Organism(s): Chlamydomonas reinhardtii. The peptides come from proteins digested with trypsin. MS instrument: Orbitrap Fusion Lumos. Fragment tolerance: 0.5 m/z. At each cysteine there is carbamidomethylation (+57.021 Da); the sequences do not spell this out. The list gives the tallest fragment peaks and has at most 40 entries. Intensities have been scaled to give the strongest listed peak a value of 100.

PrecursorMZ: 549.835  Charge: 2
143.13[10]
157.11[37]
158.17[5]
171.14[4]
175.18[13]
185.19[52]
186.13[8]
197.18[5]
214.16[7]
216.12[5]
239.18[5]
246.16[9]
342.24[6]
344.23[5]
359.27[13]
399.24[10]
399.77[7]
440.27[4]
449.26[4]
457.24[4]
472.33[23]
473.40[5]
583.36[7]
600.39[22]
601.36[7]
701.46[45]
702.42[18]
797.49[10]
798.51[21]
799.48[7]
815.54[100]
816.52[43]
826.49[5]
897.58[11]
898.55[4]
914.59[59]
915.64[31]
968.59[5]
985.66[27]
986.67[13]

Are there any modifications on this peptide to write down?
No, nothing to report.

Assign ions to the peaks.
157.11,a2 or y1-H2O
175.18,y1
185.19,b2
246.16,y2
359.27,y3
399.24,y7-H2O 2+
472.33,y4
473.40,y4 M+1
583.36,y5-NH3
600.39,y5
601.36,y5 M+1
701.46,y6
702.42,y6 M+1
797.49,y7-H2O
798.51,y7-NH3
799.48,y7-NH3 M+1
815.54,y7
816.52,y7 M+1
897.58,y8-NH3
898.55,y8-NH3 M+1
914.59,y8
915.64,y8 M+1
968.59,y9-NH3
985.66,y9
986.67,y9 M+1

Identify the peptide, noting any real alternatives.
LAVNTQLLAR - 99%